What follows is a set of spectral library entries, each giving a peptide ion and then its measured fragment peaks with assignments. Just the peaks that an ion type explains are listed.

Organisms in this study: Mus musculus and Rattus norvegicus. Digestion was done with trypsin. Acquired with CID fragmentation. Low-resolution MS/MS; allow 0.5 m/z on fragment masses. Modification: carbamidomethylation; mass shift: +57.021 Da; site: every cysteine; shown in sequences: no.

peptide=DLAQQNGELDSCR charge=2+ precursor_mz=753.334
300.1 (121) [b3],
335.2 (99) [y2],
422.2 (448) [y3],
428.3 (132) [b4],
537.2 (776) [y4],
556.3 (164) [b5],
603.7 (484) [y10 2+],
632.3 (98) [y5-H2O],
639.3 (812) [y11 2+],
650.3 (631) [y5],
652.4 (67) [b6-H2O],
653.3 (104) [b6-NH3],
670.3 (140) [b6],
695.9 (82) [y12 2+],
710.2 (144) [b7-NH3],
727.3 (202) [b7],
779.3 (217) [y6],
818.4 (59) [y7-H2O],
836.3 (604) [y7],
838.4 (68) [b8-H2O],
839.3 (124) [b8-NH3],
856.4 (182) [b8],
933.4 (161) [y8-NH3],
950.4 (1000) [y8],
952.5 (162) [b9-NH3],
969.5 (167) [b9],
1061.5 (354) [y9-NH3],
1078.5 (771) [y9],
1084.5 (184) [b10],
1206.6 (174) [y10],
1277.6 (73) [y11]
Reliability: almost certain, 99%

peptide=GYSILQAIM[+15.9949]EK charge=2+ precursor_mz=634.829
276.2 (67) [y2],
290.1 (137) [b3-H2O],
308.1 (102) [b3],
403.2 (207) [b4-H2O],
421.3 (85) [b4],
423.2 (508) [y3],
516.0 (321) [y9-H2O 2+],
524.8 (151) [y9 2+],
534.3 (144) [b5],
535.4 (57) [b5 M+1],
536.3 (401) [y4],
589.3 (65) [y5-H2O],
607.3 (635) [y5],
608.4 (70) [y5 M+1],
644.4 (62) [b6-H2O],
662.5 (87) [b6],
718.4 (197) [y6-NH3],
733.4 (195) [b7],
735.4 (1000) [y6],
828.5 (107) [b8-H2O],
830.5 (58) [y7-H2O],
846.5 (282) [b8],
848.5 (955) [y7],
961.6 (119) [y8],
993.4 (78) [b9],
1048.6 (168) [y9],
1122.6 (66) [b10]
Reliability: almost certain, 99%

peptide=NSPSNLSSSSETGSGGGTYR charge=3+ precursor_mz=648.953
439.2 (76) [y3],
478.3 (62) [y4-H2O],
496.3 (119) [y4],
536.4 (100) [y11 2+],
553.3 (259) [y5],
587.4 (100) [b12-H2O 2+],
596.4 (178) [b12 2+ or b6-NH3],
610.3 (360) [y6],
613.3 (264) [b6],
615.9 (199) [b13-H2O 2+],
623.3 (164) [y13 2+],
659.5 (68) [b14-H2O 2+],
666.7 (105) [y14 2+],
668.6 (83) [b14 2+],
697.4 (175) [y7],
698.4 (80) [y7 M+1],
700.3 (80) [b7],
725.5 (93) [b16 2+],
736.3 (90) [y8-H2O],
754.2 (250) [y8 or b17 2+],
780.4 (60) [y16 2+],
837.5 (84) [y9-H2O],
855.5 (145) [y9],
863.6 (1000) [y18-H2O 2+],
872.7 (385) [y18 2+],
1090.5 (58) [b11]
Reliability: almost certain, 99%

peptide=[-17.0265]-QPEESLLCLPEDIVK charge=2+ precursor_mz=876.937
359.4 (33) [y3],
467.2 (91) [b4],
468.3 (31) [b4 M+1],
474.4 (40) [y4],
536.2 (89) [b5-H2O],
554.3 (62) [b5],
603.4 (32) [y5],
649.3 (395) [b6-H2O],
667.3 (158) [b6],
700.5 (1000) [y6],
701.4 (482) [y6 M+1],
762.3 (29) [b7-H2O],
780.4 (410) [b7],
813.5 (458) [y7],
923.5 (27) [b8-NH3],
940.4 (248) [b8],
956.5 (35) [y8-NH3],
973.5 (673) [y8],
1035.6 (58) [b9-H2O],
1053.5 (177) [b9],
1086.7 (223) [y9],
1199.8 (27) [y10],
1286.9 (26) [y11],
1606.8 (36) [b14]
Reliability: almost certain, 99%

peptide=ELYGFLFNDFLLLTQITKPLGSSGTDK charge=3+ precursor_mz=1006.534
388.2 (36) [b3-H2O],
773.6 (48) [y15 2+],
830.2 (38) [y16 2+],
861.6 (91) [y9],
886.6 (32) [y17 2+],
926.2 (209) [y25 3+],
960.3 (48) [y18 2+],
966.3 (83) [b8-H2O],
972.5 (44) [y10-NH3],
1074.9 (355) [y20 2+],
1079.4 (82) [b18 2+],
1148.4 (1000) [y21 2+],
1205.0 (947) [y22 2+],
1278.5 (170) [y23 2+],
1307.0 (403) [y24 2+],
1388.6 (235) [y25 2+]
Reliability: almost certain, 99%